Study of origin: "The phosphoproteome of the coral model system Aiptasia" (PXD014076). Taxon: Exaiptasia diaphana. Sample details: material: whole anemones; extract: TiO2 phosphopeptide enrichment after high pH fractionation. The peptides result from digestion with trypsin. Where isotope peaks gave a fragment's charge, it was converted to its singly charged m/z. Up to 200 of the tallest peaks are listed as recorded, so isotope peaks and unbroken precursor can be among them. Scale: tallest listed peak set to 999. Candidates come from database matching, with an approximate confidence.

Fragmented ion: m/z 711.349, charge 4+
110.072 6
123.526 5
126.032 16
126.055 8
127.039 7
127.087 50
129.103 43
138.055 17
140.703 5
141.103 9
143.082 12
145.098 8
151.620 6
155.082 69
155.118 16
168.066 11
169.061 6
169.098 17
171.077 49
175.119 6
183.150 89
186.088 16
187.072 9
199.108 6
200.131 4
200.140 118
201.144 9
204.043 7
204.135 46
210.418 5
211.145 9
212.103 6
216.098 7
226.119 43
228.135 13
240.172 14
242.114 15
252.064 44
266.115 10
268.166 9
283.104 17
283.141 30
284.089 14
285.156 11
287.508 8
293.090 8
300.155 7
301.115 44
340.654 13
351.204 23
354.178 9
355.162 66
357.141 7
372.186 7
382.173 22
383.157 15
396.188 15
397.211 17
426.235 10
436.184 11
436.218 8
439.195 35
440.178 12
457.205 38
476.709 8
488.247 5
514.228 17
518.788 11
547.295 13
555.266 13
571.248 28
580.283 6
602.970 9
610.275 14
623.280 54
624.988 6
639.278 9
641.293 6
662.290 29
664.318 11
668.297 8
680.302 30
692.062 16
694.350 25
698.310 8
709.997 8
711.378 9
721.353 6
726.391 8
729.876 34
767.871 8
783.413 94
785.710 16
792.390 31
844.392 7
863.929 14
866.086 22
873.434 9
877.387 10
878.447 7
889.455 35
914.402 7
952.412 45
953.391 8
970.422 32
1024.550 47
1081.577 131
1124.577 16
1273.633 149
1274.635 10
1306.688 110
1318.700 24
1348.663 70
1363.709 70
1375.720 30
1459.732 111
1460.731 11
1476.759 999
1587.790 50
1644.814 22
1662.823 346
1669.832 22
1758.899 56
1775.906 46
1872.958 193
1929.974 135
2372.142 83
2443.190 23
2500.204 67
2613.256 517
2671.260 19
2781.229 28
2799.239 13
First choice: QGDVGPSGSQGPIGEP(+15.99)GPQGP(+15.99)KGPRGPDGK (confidence 0.70)
Fragment assignments: 204.14 y2; 726.39 y7; 783.41 y8; 1024.55 y10; 1081.58 y11; 1306.69 y13; 1363.71 y14; 1476.76 y15; 1662.82 y17; 1775.91 y18; 1872.96 y19; 624.99 y19³⁺; 1929.97 y20; 2443.19 y26; 186.09 b2; 301.12 b3; 457.21 b5; 641.29 b7; 698.31 b8; 970.42 b11; 129.10 y1-H2O; 1459.73 y15-NH3; 729.88 y15-H2O²⁺; 1587.79 y16-H2O; 1644.81 y17-H2O; 169.06 b2-NH3; 283.10 b3-H2O; 284.09 b3-NH3; 382.17 b4-H2O; 383.16 b4-NH3; 439.20 b5-H2O; 440.18 b5-NH3; 623.28 b7-H2O; 680.30 b8-H2O; 952.41 b11-H2O; 953.39 b11-NH3; 127.09 internal GP-CO; 143.08 internal P(+15.99)G-CO; 155.08 internal GP; 171.08 internal P(+15.99)G; 183.15 internal PI-CO; 187.07 internal GE; 211.15 internal PI; 216.10 internal SQ; 226.12 internal PQ; 242.11 internal GPS; 268.17 internal GPI; 283.14 internal QGP; 300.16 internal IGE; 357.14 internal GEP(+15.99)G; 396.19 internal P(+15.99)GPQ; 397.21 internal PIGE; 514.23 internal PSGSQG; 580.28 internal PRGPDG; 1460.73 y15-NH3 iso1